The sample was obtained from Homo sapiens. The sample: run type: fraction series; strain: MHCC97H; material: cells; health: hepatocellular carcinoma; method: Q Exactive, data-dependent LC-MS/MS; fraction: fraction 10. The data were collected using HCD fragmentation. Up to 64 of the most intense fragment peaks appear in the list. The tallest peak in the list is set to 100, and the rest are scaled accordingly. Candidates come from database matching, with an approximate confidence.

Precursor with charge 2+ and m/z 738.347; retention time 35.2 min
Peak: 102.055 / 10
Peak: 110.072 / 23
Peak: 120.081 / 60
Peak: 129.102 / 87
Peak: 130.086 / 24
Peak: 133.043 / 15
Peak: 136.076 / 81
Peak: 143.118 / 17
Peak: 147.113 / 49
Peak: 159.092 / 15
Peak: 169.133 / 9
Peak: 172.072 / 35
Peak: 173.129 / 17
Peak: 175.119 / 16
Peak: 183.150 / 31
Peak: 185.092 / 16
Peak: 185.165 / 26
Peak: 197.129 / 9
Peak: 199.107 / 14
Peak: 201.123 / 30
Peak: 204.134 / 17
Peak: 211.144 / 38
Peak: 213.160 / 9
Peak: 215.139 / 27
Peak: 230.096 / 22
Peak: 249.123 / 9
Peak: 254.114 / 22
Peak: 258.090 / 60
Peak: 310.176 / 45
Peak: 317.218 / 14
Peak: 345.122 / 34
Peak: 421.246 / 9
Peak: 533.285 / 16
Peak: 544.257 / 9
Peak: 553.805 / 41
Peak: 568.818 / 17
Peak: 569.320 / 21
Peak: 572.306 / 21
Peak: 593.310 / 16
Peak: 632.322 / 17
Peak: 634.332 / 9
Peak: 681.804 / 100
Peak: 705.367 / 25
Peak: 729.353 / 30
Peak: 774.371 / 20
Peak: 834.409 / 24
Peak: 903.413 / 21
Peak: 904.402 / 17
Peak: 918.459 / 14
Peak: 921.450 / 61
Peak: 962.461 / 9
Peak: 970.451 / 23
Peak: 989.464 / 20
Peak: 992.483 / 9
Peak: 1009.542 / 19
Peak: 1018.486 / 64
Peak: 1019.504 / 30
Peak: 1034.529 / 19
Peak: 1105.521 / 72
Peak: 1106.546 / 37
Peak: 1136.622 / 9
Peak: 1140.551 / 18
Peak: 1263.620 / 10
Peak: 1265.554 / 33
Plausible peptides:
1. IPC(cam)SPFSDYVYK (0.99)
Modified residues: carbamidomethylation on C3 | Theoretical neutral mass: 1474.6803 Da | Intensity explained: 58% | Observed mass: 1474.679 Da | Order taken from the database: S7-D8, Y9-V10
Assignments:
Peak: 102.055 / 10 [n/a]
Peak: 110.072 / 23 [n/a]
Peak: 120.081 / 60 [imm(F)]
Peak: 129.102 / 87 [y1-H2O]
Peak: 130.086 / 24 [y1-NH3]
Peak: 133.043 / 15 [imm(C(cam))]
Peak: 136.076 / 81 [imm(Y)]
Peak: 143.118 / 17 [n/a]
Peak: 147.113 / 49 [y1]
Peak: 159.092 / 15 [n/a]
Peak: 169.133 / 9 [n/a]
Peak: 172.072 / 35 [n/a]
Peak: 173.129 / 17 [n/a]
Peak: 175.119 / 16 [n/a]
Peak: 183.150 / 31 [a2]
Peak: 185.092 / 16 [internal-SP]
Peak: 185.165 / 26 [n/a]
Peak: 197.129 / 9 [n/a]
Peak: 199.107 / 14 [n/a]
Peak: 201.123 / 30 [n/a]
Peak: 204.134 / 17 [n/a]
Peak: 211.144 / 38 [b2]
Peak: 213.160 / 9 [n/a]
Peak: 215.139 / 27 [n/a]
Peak: 230.096 / 22 [internal-PC(cam)-CO]
Peak: 249.123 / 9 [n/a]
Peak: 254.114 / 22 [n/a]
Peak: 258.090 / 60 [internal-PC(cam)]
Peak: 310.176 / 45 [y2]
Peak: 317.218 / 14 [n/a]
Peak: 345.122 / 34 [internal-PC(cam)S]
Peak: 421.246 / 9 [n/a]
Peak: 533.285 / 16 [n/a]
Peak: 544.257 / 9 [y9-H2O²⁺]
Peak: 553.805 / 41 [n/a]
Peak: 568.818 / 17 [n/a]
Peak: 569.320 / 21 [n/a]
Peak: 572.306 / 21 [y4]
Peak: 593.310 / 16 [n/a]
Peak: 632.322 / 17 [n/a]
Peak: 634.332 / 9 [n/a]
Peak: 681.804 / 100 [y11²⁺]
Peak: 705.367 / 25 [n/a]
Peak: 729.353 / 30 [precursor-H2O²⁺]
Peak: 774.371 / 20 [y6]
Peak: 834.409 / 24 [n/a]
Peak: 903.413 / 21 [y7-H2O]
Peak: 904.402 / 17 [b8]
Peak: 918.459 / 14 [n/a]
Peak: 921.450 / 61 [y7]
Peak: 962.461 / 9 [n/a]
Peak: 970.451 / 23 [n/a]
Peak: 989.464 / 20 [n/a]
Peak: 992.483 / 9 [n/a]
Peak: 1009.542 / 19 [n/a]
Peak: 1018.486 / 64 [y8]
Peak: 1019.504 / 30 [n/a]
Peak: 1034.529 / 19 [n/a]
Peak: 1105.521 / 72 [y9]
Peak: 1106.546 / 37 [n/a]
Peak: 1136.622 / 9 [n/a]
Peak: 1140.551 / 18 [n/a]
Peak: 1263.620 / 10 [n/a]
Peak: 1265.554 / 33 [y10]